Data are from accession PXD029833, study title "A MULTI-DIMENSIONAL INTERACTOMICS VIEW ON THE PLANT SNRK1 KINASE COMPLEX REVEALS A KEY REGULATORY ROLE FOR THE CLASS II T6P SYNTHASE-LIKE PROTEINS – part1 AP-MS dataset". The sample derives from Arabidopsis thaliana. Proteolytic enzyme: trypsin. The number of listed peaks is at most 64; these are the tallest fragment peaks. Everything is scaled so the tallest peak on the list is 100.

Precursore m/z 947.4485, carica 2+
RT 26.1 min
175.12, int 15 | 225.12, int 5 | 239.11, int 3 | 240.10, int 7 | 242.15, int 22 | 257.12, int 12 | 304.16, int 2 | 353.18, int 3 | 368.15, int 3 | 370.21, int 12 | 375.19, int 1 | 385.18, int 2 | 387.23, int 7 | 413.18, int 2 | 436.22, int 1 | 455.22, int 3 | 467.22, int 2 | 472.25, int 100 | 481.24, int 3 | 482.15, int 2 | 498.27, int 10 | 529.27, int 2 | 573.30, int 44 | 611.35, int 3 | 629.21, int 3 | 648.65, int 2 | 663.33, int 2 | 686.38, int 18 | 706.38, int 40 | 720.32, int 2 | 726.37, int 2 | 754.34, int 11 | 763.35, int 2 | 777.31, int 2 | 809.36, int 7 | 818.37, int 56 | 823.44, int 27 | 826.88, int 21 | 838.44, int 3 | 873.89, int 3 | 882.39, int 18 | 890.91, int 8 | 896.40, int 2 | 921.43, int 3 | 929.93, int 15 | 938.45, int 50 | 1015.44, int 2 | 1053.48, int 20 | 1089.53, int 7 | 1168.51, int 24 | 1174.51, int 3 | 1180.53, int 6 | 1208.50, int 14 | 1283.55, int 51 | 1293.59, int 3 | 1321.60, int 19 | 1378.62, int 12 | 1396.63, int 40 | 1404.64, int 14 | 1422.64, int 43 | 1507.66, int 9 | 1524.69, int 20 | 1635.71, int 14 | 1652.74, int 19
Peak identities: 175.12 [y1 +R], 304.16 [y2 +E], 375.19 [y3 +A], 472.25 [y4 +P], 573.30 [y5 +T], 686.38 [y6 +L], 823.44 [y7 +H], 1053.48 [y9 +DD], 1168.51 [y10 +D], 1283.55 [y11 +D], 1396.63 [y12 +L], 1524.69 [y13 +Q], 1652.74 [y14 +Q], 826.88 [y14^2], 890.91 [y15^2 +Q], 242.15 [b2 +LQ], 370.21 [b3 +Q], 498.27 [b4 +Q], 611.35 [b5 +L], 726.37 [b6 +D], 1208.50 [b10], 1321.60 [b11 +L], 1422.64 [b12 +T], 455.22 [y4-NH3], 921.43 [y8-NH3], 1378.62 [y12-H2O], 1507.66 [y13-NH3], 754.34 [y13-NH3^2], 1635.71 [y14-NH3], 818.37 [y14-NH3^2], 882.39 [y15-NH3^2], 225.12 [b2-NH3], 353.18 [b3-NH3], 481.24 [b4-NH3], 1404.64 [b12-H2O], 1180.53 [a10], 938.45 [prec-H2O^2], 257.12 [internal-QQ], 385.18 [internal-QQQ], 467.22 [internal-DHLT]
Putative peptide: LQQQLDDDDHLTPAER
Chance of being right: 99%
PTMs: none
Error: -2.1 ppm
Matched intensity: 86%
Precursor neutral mass: 1892.882 Da